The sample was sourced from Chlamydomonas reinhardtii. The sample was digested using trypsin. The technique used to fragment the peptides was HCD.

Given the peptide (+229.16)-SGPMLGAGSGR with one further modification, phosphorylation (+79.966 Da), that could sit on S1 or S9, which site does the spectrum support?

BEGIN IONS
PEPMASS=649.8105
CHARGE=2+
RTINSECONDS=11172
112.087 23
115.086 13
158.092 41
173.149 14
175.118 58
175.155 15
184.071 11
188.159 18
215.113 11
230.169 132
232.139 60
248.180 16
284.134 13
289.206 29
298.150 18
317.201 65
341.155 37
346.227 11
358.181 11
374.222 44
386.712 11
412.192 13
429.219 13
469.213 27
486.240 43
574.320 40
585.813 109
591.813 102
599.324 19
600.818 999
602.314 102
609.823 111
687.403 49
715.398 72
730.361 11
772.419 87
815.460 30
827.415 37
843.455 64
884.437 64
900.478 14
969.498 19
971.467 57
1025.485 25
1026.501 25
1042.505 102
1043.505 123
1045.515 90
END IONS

Placement on S9 fits b4 at 602.314, b5 at 715.398 and b6 at 772.419; placement on S1 does not. S9 is the modified position, so the peptide reads (+229.16)-SGPMLGAGS(+79.97)GR.

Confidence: high
Peak labels:
- prec-H3PO4(2+), 600.82
- cleaved tag, 230.17
- b4, 602.31
- b6, 772.42
- b5, 715.40
- b1, 317.20
- y10-H3PO4, 884.44
- b7, 843.46
- y2, 232.14
- y1, 175.12
- a5, 687.40
- b2, 374.22
- y6-H3PO4, 486.24
- y1-NH3, 158.09
- a4, 574.32
- y9-H3PO4, 827.42
- a7, 815.46
- a1, 289.21
- immonium R-NH3, 112.09
- b9-H3PO4, 969.50
- y7-H3PO4, 599.32
- b8, 900.48
- y5-H3PO4, 429.22
- y4-H3PO4, 358.18
- y2-NH3, 215.11
- a2, 346.23
- y8-H3PO4, 730.36